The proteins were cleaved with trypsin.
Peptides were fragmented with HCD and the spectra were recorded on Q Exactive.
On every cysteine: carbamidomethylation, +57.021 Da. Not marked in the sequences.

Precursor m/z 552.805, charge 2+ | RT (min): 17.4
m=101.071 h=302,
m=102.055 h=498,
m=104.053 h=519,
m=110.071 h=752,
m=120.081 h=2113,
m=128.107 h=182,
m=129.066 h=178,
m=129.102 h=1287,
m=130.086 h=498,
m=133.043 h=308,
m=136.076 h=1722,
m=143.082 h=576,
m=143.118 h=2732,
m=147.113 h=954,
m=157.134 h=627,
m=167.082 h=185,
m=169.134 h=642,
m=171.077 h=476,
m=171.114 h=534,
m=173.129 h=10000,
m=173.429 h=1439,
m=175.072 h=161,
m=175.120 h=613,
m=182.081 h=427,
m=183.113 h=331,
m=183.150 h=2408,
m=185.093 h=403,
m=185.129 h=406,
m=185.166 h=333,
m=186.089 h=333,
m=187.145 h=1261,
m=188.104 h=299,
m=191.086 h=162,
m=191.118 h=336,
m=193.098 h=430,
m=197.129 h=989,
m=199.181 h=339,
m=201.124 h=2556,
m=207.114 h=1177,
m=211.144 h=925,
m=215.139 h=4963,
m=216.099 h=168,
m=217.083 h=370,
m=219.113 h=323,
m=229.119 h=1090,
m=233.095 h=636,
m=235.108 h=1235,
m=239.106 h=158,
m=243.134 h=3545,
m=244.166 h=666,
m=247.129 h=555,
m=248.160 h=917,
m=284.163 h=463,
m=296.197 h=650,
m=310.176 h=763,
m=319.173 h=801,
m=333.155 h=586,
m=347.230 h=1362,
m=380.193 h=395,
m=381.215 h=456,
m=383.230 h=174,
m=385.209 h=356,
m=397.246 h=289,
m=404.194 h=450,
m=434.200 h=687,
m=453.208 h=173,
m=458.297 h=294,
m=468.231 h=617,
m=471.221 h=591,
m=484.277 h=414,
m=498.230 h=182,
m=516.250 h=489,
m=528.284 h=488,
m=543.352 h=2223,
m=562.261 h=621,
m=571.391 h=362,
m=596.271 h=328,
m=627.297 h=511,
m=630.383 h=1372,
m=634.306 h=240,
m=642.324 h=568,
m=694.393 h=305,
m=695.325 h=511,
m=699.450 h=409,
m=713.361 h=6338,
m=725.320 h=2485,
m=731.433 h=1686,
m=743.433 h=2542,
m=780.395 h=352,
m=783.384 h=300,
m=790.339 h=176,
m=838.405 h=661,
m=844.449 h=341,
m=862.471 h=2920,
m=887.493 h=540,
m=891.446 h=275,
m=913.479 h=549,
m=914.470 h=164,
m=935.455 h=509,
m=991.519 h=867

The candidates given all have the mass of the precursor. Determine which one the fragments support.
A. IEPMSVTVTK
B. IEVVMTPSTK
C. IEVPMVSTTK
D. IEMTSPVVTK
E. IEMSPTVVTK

Choose D, IEMTSPVVTK.

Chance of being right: 99%
Ions assigned:
- y1, 147.113
- y2, 248.160
- y3, 347.230
- y5, 543.352
- y6, 630.383
- y7, 731.433
- y8, 862.471
- y9, 991.519
- b2, 243.134
- b5, 562.261
- y1-H2O, 129.102
- y1-NH3, 130.086
- a2, 215.139
- internal SPV, 284.163
- internal PVV, 296.197
- internal SPVV, 383.230
- internal TSPV, 385.209
- internal PVVT, 397.246
- imm(E), 102.055
- imm(M), 104.053